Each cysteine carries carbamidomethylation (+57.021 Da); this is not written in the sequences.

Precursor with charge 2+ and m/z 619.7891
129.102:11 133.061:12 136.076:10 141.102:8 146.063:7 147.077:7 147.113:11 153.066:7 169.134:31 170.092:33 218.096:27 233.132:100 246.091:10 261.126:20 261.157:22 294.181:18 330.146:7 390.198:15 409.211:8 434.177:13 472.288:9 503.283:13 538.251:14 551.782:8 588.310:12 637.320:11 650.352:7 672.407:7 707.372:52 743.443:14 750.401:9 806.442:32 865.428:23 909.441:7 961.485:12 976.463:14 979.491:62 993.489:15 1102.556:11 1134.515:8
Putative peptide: NMQDLVEDFK
Confidence: probable
Mass error: -1.0 ppm | Intensity explained: 24% | Bonds covered: 8 of 9
Labelled peaks:
  218.10 a2
  865.43 y7
  294.18 y2
  993.49 y8
  538.25 y4
  976.46 y8-17
  129.10 y1-18
  637.32 y5
  147.11 y1
  246.09 b2
  750.40 y6
  409.21 y3

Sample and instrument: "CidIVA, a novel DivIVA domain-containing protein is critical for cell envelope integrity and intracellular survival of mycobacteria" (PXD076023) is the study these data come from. Sample conditions: organism: Mycobacterium smegmatis; material: cell lysate immunoprecipitate; treatment: anti-FLAG pull-down; time: 12 h growth. The protein sample was treated with trypsin for digestion. The instrument was orbitrap, and the fragmentation method was HCD.